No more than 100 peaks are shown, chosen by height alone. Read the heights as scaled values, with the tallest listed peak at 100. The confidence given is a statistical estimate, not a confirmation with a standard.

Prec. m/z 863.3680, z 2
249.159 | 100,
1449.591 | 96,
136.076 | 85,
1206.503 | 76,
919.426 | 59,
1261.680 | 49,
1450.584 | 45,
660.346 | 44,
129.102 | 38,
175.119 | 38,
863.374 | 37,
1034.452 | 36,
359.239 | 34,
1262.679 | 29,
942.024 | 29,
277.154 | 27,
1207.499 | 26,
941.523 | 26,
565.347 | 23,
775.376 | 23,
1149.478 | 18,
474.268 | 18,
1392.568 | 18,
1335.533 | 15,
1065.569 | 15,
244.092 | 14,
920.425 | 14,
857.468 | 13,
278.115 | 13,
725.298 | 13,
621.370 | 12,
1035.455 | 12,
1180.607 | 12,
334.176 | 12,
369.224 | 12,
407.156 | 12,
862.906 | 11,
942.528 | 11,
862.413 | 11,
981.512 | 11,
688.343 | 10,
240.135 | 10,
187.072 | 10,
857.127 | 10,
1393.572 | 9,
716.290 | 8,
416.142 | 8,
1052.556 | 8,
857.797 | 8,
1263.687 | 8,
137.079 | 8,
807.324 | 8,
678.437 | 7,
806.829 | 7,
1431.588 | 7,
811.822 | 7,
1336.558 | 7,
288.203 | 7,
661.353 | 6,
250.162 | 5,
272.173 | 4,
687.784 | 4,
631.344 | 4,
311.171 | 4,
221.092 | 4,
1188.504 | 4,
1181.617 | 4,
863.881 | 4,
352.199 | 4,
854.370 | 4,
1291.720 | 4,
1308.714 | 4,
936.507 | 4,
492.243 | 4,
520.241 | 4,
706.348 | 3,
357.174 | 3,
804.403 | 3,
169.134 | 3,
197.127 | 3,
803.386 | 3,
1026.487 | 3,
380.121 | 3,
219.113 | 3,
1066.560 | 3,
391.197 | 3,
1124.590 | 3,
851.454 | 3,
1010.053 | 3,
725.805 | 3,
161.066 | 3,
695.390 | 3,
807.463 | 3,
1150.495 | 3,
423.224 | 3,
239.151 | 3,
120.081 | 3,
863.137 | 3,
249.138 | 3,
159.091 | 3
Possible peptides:
- LYGGEGDDGSDWDAIR (99%)
Monoisotopic mass: 1724.7278 Da; Backbone bonds with an ion: 14 of 15; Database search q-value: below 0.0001; Taxon: Paracoccus denitrificans; Measured neutral mass: 1724.721 Da; Order not fixed by the main ion series: G9-S10
Peaks accounted for: {"136.076": "Y immonium", "137.079": "Y immonium M+1", "159.091": "W immonium", "175.119": "y1", "187.072": "internal-GE", "221.092": "internal-YG", "244.092": "internal-GGE", "249.159": "a2", "250.162": "a2 M+1", "277.154": "b2", "278.115": "internal-YGG", "288.203": "y2", "334.176": "b3", "359.239": "y3", "391.197": "b4", "407.156": "internal-YGGE", "474.268": "y4", "492.243": "a5", "520.241": "b5", "660.346": "y5", "661.353": "y5 M+1", "687.784": "y13-H2O++", "716.290": "y14-H2O++", "725.298": "y14++", "725.805": "y14++ M+1", "775.376": "y6", "806.829": "y15++", "807.324": "y15++ M+1", "854.370": "precursor-H2O++", "863.374": "precursor++", "863.881": "precursor++ M+1", "919.426": "y8", "920.425": "y8 M+1", "1034.452": "y9", "1035.455": "y9 M+1", "1149.478": "y10", "1206.503": "y11", "1207.499": "y11 M+1", "1335.533": "y12", "1392.568": "y13", "1393.572": "y13 M+1", "1431.588": "y14-H2O", "1449.591": "y14", "1450.584": "y14 M+1"}

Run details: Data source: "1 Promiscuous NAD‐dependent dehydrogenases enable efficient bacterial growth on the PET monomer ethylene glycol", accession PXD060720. Sample from Paracoccus denitrificans SD1. Recorded for this sample: material: cells. Digestion: trypsin. How were the spectra acquired? On Orbitrap Exploris 480, using HCD.